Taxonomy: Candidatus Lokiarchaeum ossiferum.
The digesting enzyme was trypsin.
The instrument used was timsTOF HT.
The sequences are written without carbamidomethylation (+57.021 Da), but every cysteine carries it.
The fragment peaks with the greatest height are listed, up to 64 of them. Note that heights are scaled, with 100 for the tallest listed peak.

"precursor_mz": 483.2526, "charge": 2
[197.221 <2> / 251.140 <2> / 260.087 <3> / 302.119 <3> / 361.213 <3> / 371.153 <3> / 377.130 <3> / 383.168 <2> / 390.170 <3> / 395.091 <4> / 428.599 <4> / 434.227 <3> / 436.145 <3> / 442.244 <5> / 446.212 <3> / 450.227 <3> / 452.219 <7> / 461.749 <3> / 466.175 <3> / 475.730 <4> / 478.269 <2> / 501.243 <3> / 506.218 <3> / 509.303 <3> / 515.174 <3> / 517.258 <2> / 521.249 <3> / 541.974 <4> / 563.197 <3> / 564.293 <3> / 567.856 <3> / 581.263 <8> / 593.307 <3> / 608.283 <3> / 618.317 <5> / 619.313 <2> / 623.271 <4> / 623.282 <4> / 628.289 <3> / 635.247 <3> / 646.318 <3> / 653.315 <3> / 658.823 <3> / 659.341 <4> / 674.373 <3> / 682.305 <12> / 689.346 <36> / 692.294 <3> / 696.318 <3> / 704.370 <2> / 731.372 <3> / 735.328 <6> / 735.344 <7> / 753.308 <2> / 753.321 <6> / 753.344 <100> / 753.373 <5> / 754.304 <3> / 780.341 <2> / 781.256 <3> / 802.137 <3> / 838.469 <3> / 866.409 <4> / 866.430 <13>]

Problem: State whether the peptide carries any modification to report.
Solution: Yes, list oxidation on M8.

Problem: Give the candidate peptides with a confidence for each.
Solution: VIATETGM[+15.9949]K
Certainty: high, 99%

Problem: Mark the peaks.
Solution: [(753.344, "y7"), (689.346, "y7-CH4SO"), (866.430, "y8"), (682.305, "y6"), (581.263, "y5"), (452.219, "y4"), (735.328, "y7-H2O")]

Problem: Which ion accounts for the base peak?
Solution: At m/z 753.344 the ion is y7, which denotes the last 7 residues (ATETGMK), charge 1+.